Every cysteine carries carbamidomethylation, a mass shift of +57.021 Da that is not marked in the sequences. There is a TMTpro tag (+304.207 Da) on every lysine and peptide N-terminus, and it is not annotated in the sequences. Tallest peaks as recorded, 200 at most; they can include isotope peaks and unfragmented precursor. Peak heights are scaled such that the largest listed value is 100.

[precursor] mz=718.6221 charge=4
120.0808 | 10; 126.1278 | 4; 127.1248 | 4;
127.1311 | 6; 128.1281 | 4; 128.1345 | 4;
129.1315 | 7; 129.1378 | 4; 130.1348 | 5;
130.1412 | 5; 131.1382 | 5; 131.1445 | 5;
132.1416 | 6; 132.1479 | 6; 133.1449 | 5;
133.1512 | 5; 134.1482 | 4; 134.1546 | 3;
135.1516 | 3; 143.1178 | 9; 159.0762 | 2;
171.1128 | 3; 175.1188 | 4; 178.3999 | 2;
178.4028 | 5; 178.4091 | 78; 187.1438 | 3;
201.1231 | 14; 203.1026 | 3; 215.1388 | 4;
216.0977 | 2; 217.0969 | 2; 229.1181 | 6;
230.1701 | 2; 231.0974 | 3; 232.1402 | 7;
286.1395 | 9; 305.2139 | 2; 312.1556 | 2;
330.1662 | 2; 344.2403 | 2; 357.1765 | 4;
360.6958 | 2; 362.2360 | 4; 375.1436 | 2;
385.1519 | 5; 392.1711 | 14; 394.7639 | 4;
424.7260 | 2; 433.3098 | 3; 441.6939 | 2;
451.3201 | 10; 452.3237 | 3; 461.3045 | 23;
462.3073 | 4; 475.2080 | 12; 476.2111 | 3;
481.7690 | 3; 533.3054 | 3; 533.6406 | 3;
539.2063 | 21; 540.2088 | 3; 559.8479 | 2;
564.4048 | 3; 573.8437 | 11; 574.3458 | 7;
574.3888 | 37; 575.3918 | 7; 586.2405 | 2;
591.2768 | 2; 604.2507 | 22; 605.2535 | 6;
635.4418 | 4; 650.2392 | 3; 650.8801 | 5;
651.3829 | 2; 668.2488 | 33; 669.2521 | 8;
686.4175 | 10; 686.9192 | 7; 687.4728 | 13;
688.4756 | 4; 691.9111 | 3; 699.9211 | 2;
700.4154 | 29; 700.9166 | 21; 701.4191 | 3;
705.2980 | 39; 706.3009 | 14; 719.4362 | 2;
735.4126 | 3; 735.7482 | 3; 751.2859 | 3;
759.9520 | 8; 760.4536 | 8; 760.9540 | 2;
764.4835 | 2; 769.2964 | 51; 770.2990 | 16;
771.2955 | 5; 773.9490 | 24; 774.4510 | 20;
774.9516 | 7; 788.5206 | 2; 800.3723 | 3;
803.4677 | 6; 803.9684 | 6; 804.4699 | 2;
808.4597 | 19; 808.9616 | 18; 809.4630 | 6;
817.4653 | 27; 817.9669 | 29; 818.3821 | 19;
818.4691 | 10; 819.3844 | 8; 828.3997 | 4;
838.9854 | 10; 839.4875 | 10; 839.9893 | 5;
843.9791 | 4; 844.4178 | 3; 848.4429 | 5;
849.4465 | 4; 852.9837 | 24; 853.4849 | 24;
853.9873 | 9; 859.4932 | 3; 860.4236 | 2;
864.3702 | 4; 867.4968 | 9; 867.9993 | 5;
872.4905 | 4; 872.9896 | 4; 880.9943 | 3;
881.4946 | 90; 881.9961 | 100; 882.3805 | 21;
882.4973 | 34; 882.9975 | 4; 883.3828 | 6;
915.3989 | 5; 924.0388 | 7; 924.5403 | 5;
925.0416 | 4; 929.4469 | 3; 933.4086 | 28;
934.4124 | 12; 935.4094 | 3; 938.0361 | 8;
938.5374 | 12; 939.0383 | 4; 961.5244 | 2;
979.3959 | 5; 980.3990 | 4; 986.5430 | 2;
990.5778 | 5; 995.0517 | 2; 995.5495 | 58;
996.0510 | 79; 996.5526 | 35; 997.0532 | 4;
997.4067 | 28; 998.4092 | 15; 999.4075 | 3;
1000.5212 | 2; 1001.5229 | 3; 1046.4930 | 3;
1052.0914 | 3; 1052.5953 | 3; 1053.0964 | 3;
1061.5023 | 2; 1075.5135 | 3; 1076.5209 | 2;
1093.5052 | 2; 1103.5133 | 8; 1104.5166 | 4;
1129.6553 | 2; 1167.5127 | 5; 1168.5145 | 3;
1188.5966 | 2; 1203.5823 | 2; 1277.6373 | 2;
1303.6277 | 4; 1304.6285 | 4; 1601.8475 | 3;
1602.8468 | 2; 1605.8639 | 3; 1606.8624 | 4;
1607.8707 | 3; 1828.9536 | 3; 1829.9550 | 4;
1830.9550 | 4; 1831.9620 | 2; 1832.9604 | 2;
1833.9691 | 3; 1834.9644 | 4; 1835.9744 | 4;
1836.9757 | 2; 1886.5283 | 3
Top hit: GVILTSDRPGVFSAGLDLTEM[Oxidation]CGR
Confidence in the match: very strong, 99%
Modified residues: oxidation on M21
Error: +0.1 ppm
Backbone bonds with an ion: 21 of 23
Protein match: Enoyl-CoA delta isomerase 1, mitochondrial (ECI1, P42126)
Taxon: Homo sapiens
Measured neutral mass: 2870.459 Da
Stretches of unproven order: S6-D7, P9-G10
Peak identities:
y1 175.1188
y2 232.1402
y3 392.1711
y4 539.2063
y5 668.2488
y6 769.2964
y6(2+) 385.1519
y7 882.3805
y7(2+) 441.6939
y8 997.4067
y10 1167.5127
b1 362.2360
b2 461.3045
b3 574.3888
b4 687.4728
b5 788.5206
b7 990.5778
b8(2+) 573.8437
b10(2+) 650.8801
b11(2+) 700.4154
b12(2+) 773.9490
b13(2+) 817.4653
b14(2+) 852.9837
b15(2+) 881.4946
b16(2+) 938.0361
b17(2+) 995.5495
b18(2+) 1052.0914
y3-NH3 375.1436
y4-CH4SO 475.2080
y5-CH4SO 604.2507
y5-H2O 650.2392
y6-CH4SO 705.2980
y6-H2O 751.2859
y7-CH4SO 818.3821
y7-H2O 864.3702
y8-CH4SO 933.4086
y8-H2O 979.3959
y9-CH4SO 1046.4930
y10-CH4SO 1103.5133
b8-NH3 1129.6553
b13-H2O(2+) 808.4597
b14-H2O(2+) 843.9791
b15-H2O(2+) 872.4905
b17-H2O(2+) 986.5430
a2 433.3098
internal-GL-CO 143.1178
internal-SA 159.0762
internal-GL 171.1128
internal-LT-CO 187.1438
internal-LD-CO 201.1231
internal-TE-CO 203.1026
internal-LT 215.1388
internal-SAG 216.0977
internal-LD 229.1181
internal-TE 231.0974
internal-GLD 286.1395
internal-DLT-H2O 312.1556
internal-DLT 330.1662
internal-AGLD 357.1765
immonium F 120.0808
whole tag 305.2139
reporter ion 126.1278
reporter ion 127.1248
reporter ion 127.1311
reporter ion 128.1281
reporter ion 128.1345
reporter ion 129.1315
reporter ion 129.1378
reporter ion 130.1348
reporter ion 130.1412
reporter ion 131.1382
reporter ion 131.1445
reporter ion 132.1416
reporter ion 132.1479
reporter ion 133.1449
reporter ion 133.1512
reporter ion 134.1482
reporter ion 134.1546
reporter ion 135.1516
b2 iso1 462.3073
y4-CH4SO iso1 476.2111
y4 iso1 540.2088
b8(2+) iso1 574.3458
b3 iso1 575.3918
y5-CH4SO iso1 605.2535
b10(2+) iso1 651.3829
y5 iso1 669.2521
b4 iso1 688.4756
b11(2+) iso1 700.9166
b11(2+) iso2 701.4191
y6-CH4SO iso1 706.3009
y6 iso1 770.2990
y6 iso2 771.2955
b12(2+) iso1 774.4510
b12(2+) iso2 774.9516
b13-H2O(2+) iso1 808.9616
b13-H2O(2+) iso2 809.4630
b13(2+) iso1 817.9669
b13(2+) iso2 818.4691
y7-CH4SO iso1 819.3844
b14(2+) iso1 853.4849
b14(2+) iso2 853.9873
b15-H2O(2+) iso1 872.9896
b15(2+) iso1 881.9961
b15(2+) iso2 882.4973
b15(2+) iso3 882.9975
y7 iso1 883.3828
y8-CH4SO iso1 934.4124
y8-CH4SO iso2 935.4094
b16(2+) iso1 938.5374
b16(2+) iso2 939.0383
y8-H2O iso1 980.3990
b17(2+) iso1 996.0510
b17(2+) iso2 996.5526
b17(2+) iso3 997.0532
y8 iso1 998.4092
y8 iso2 999.4075
b18(2+) iso1 1052.5953
b18(2+) iso2 1053.0964
y10-CH4SO iso1 1104.5166
y10 iso1 1168.5145

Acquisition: Sample species: Homo sapiens. Sample conditions: strain: HCT116; material: cell lysate; extract: soluble fraction after 48-58 °C heat gradient; multiplexed treatments: water control, O-acetyl-ADP-ribose, ADP-ribose, nicotinamide, NAD, AMP (1 mM each). The proteins were cleaved with trypsin. MS/MS on Orbitrap Fusion Lumos, fragmentation by HCD.